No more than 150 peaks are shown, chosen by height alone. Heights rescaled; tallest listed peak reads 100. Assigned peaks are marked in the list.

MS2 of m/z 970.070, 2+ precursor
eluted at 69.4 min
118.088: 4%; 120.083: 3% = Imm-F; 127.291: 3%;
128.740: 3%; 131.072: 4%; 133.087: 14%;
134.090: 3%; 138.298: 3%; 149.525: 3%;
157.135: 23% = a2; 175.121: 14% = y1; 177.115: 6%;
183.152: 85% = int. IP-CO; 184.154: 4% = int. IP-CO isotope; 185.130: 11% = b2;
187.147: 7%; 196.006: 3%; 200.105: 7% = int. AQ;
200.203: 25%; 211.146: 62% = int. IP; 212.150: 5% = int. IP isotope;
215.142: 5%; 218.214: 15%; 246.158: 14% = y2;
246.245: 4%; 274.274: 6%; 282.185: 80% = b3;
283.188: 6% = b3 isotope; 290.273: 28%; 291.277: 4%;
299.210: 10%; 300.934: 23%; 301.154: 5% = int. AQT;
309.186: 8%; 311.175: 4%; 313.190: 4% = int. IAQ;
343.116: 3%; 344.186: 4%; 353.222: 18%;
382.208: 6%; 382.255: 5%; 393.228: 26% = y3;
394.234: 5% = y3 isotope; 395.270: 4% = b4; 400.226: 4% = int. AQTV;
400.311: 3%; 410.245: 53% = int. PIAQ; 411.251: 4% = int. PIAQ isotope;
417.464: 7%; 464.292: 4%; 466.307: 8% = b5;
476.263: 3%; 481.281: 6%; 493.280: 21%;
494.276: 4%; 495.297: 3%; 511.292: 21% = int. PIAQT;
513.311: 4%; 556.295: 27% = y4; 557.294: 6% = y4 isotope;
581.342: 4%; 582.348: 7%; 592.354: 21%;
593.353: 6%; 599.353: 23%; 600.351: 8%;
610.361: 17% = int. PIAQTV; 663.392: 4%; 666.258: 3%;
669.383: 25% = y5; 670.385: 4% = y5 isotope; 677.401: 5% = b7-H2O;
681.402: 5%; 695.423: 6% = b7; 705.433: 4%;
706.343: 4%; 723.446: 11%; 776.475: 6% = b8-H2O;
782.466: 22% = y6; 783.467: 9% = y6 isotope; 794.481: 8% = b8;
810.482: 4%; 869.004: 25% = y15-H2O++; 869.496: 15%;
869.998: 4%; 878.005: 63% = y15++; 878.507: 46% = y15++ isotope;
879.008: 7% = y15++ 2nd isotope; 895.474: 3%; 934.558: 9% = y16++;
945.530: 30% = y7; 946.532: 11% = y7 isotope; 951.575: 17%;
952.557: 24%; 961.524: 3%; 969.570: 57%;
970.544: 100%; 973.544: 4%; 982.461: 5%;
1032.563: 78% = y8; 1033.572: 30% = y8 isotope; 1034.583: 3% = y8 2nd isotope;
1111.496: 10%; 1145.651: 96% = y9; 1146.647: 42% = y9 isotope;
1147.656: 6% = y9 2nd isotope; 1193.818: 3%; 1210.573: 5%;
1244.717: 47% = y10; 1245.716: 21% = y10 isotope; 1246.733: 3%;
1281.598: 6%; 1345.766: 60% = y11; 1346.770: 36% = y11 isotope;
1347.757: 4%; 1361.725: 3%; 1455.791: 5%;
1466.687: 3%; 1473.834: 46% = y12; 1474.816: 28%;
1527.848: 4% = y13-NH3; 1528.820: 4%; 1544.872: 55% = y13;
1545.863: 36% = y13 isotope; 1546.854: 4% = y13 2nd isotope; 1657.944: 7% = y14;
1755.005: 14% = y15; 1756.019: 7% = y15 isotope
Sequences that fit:
1) AIPIAQTVLSYILYFAR, 0.99
PTMs: none
Molecular formula: C94H147N21O23
Likely interfering peptide: TLEEGQAVEFEVETSDR (2+, m/z 969.96): 215.142 -> b2 | 344.186 -> b3 | 706.343 -> y6 | 982.461 -> y8 | 1111.496 -> y9 | 1210.573 -> y10 | 1466.687 -> y13

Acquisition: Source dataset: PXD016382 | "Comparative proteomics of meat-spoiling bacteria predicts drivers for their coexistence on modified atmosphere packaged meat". Sample details: material: bacterial cells; medium: meat simulation medium; time: exponential growth phase. Digestion: trypsin. MS/MS on Q Exactive HF-X, fragmentation by HCD.